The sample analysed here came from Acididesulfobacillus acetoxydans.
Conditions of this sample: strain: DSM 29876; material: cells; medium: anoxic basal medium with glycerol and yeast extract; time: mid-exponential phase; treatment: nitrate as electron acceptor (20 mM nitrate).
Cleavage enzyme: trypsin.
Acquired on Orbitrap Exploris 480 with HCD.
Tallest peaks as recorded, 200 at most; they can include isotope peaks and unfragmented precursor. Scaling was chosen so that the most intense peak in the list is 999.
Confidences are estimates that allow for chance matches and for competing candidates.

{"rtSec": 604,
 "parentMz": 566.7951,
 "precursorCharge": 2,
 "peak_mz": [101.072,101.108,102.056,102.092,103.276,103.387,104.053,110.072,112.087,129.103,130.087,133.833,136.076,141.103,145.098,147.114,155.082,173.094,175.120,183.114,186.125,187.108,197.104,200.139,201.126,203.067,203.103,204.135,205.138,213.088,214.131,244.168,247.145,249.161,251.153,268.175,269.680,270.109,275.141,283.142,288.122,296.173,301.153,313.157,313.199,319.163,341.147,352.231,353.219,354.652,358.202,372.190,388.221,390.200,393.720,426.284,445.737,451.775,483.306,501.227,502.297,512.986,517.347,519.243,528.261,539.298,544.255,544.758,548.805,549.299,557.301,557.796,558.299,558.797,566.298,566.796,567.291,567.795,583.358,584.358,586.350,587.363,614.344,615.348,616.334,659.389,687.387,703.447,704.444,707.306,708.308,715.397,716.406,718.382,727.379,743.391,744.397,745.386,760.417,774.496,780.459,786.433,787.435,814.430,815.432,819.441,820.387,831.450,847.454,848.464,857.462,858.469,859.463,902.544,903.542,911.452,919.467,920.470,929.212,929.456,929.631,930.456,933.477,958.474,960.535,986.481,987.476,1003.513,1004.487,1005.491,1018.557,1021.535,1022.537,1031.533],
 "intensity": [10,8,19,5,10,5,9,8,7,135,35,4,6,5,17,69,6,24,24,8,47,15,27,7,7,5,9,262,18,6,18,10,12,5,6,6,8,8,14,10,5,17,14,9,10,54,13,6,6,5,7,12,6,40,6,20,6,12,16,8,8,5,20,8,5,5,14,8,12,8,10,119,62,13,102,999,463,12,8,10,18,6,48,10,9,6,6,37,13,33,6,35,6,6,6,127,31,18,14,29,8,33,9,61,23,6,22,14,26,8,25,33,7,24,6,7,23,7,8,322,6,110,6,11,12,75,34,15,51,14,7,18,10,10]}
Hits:
1) GRVLGMEADGK (0.99)
PTMs: none
Error: +4.4 ppm
Cleavages seen: 9 of 10
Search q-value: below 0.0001
Source protein: Elongation factor G (DEACI_2069, A0A8S0VWZ4)
Protein's organism: Acididesulfobacillus acetoxydans
Precursor neutral mass: 1131.576 Da
Stretches of unproven order: G1-R2
Labelled peaks:
m/z 566.80: p++
m/z 929.46: b9+
m/z 204.14: y2+
m/z 129.10: y1-H2O+
m/z 743.39: b7+
m/z 557.80: p-H2O++
m/z 930.46: b9+ isotope
m/z 986.48: b10+
m/z 147.11: y1+
m/z 558.30: p-H2O++ isotope
m/z 814.43: b8+
m/z 319.16: y3+
m/z 614.34: b6+
m/z 186.13: y2-H2O+
m/z 390.20: y4+
m/z 715.40: a7+
m/z 130.09: y1-NH3+
m/z 987.48: b10+ isotope
m/z 707.31: y7+
m/z 786.43: a8+
m/z 744.40: b7+ isotope
m/z 197.10: b2-NH3+
m/z 919.47: y9+
m/z 815.43: b8+ isotope
m/z 820.39: y8+
m/z 426.28: b4+
m/z 102.06: immonium E
m/z 205.14: y2+ isotope
m/z 214.13: b2+
m/z 586.35: a6+
m/z 296.17: b3-NH3+
m/z 483.31: b5+
m/z 187.11: y2-NH3+
m/z 301.15: y3-H2O+
m/z 558.80: p-H2O++ 2nd isotope
m/z 372.19: y4-H2O+
m/z 615.35: b6+ isotope
m/z 313.20: b3+
m/z 787.44: a8+ isotope
m/z 104.05: immonium M
m/z 519.24: y5+
m/z 501.23: y5-H2O+
m/z 101.11: immonium K
m/z 112.09: immonium R-NH3
m/z 911.45: b9-H2O+
m/z 920.47: y9+ isotope
m/z 716.41: a7+ isotope
m/z 708.31: y7+ isotope
Probable second peptide in the scan: ETGAASVTLKR (2+, m/z 566.82): y1+ 175.12, b3+ 288.12, y4+ 517.35, y6+ 703.45, y9+ 902.54